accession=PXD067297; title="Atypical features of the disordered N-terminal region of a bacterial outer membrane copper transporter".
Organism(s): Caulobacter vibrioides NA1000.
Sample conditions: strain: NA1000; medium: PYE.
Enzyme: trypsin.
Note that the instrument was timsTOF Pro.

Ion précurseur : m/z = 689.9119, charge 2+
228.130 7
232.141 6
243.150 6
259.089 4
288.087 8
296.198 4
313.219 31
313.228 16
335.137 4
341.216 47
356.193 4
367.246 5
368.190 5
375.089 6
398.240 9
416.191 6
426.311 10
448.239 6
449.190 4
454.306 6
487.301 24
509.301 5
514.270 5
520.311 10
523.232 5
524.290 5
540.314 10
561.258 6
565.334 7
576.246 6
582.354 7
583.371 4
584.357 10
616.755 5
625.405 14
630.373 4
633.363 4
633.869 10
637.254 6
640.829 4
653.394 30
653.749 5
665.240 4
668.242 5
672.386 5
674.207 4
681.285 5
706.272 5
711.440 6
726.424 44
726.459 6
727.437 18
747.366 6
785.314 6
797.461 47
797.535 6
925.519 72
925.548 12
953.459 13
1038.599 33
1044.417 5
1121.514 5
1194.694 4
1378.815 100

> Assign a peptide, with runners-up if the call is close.
IAGVLQAPAAQLAR
Match confidence: 99%

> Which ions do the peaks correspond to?
m/z 487.301: y4
m/z 726.424: y7
m/z 797.461: y8
m/z 925.519: y9
m/z 1038.599: y10
m/z 1194.694: y12
m/z 633.363: y13++
m/z 341.216: b4
m/z 454.306: b5
m/z 582.354: b6
m/z 653.394: b7
m/z 565.334: b6-NH3
m/z 625.405: a7
m/z 1378.815: precursor
m/z 368.190: internal-QAPA
m/z 398.240: internal-GVLQ